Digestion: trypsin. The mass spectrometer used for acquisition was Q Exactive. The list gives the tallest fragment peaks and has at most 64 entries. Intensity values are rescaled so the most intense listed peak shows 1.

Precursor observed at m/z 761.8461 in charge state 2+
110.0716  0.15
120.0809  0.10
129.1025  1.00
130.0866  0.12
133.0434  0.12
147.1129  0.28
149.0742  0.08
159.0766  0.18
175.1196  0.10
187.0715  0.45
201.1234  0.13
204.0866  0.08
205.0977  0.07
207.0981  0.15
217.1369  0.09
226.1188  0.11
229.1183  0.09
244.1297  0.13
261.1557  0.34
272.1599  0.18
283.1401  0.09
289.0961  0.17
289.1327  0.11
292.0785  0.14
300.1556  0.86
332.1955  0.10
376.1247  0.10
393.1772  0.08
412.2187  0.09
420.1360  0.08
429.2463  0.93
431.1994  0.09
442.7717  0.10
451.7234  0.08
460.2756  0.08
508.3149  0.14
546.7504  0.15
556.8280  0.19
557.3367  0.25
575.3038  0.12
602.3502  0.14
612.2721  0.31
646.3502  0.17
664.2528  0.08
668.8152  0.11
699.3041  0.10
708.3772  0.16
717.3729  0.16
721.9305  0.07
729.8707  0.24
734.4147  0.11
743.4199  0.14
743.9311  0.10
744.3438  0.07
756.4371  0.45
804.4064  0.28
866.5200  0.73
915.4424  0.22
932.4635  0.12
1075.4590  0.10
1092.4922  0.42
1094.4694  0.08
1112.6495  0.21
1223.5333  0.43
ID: DAIMC[Carbamidomethyl]QSC[Carbamidomethyl]KPANK
Reliability: high, 99%
Could also be: none in contention
Elemental formula: C60H103N19O21S3 | Monoisotopic mass: 1521.6738 Da | Precursor mass error: +2.5 ppm | Intensity explained: 62% | Bonds covered: 11 of 12 | Neutral mass: 1521.678 Da
Fragment ions: y1-H2O at 129.1025, y1-NH3 at 130.0866, immonium C(cam) at 133.0434, y1 at 147.1129, a2 at 159.0766, b2 at 187.0715, y2-NH3 at 244.1297, y2 at 261.1557, a3 at 272.1599, PAN internal at 283.1401, C[Carbamidomethyl]Q internal at 289.0961, C[Carbamidomethyl]K internal at 289.1327, MC[Carbamidomethyl] internal at 292.0785, b3 at 300.1556, y3 at 332.1955, y4-NH3 at 412.2187, MC[Carbamidomethyl]Q internal at 420.1360, y4 at 429.2463, b4 at 431.1994, y9++ at 546.7504, y5 at 557.3367, y10++ at 612.2721, y11++ at 668.8152, y6 at 717.3729, y7 at 804.4064, y8-NH3 at 915.4424, y8 at 932.4635, y9-NH3 at 1075.4590, y9 at 1092.4922, y10 at 1223.5333